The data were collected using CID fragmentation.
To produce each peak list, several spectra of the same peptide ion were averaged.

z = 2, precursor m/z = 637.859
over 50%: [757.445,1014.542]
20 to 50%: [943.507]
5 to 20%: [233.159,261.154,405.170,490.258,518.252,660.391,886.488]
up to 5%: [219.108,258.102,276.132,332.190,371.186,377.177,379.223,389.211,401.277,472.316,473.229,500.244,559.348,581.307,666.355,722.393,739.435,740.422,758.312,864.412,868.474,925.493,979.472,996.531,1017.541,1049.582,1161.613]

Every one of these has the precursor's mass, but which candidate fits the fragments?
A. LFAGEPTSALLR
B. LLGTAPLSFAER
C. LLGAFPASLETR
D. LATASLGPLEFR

Answer: A, LFAGEPTSALLR.

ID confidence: 99%
Peaks accounted for: 219.108 -> internal-FA, 233.159 -> a2, 258.102 -> internal-AGE, 261.154 -> b2, 276.132 -> internal-FAG, 332.190 -> b3, 379.223 -> y7++, 389.211 -> b4, 401.277 -> y3, 405.170 -> internal-FAGE, 472.316 -> y4, 490.258 -> a5, 500.244 -> b5-H2O, 518.252 -> b5, 559.348 -> y5, 581.307 -> y11++, 660.391 -> y6, 739.435 -> y7-H2O, 740.422 -> y7-NH3, 757.445 -> y7, 868.474 -> y8-H2O, 886.488 -> y8, 925.493 -> y9-H2O, 943.507 -> y9, 996.531 -> y10-H2O, 1014.542 -> y10, 1161.613 -> y11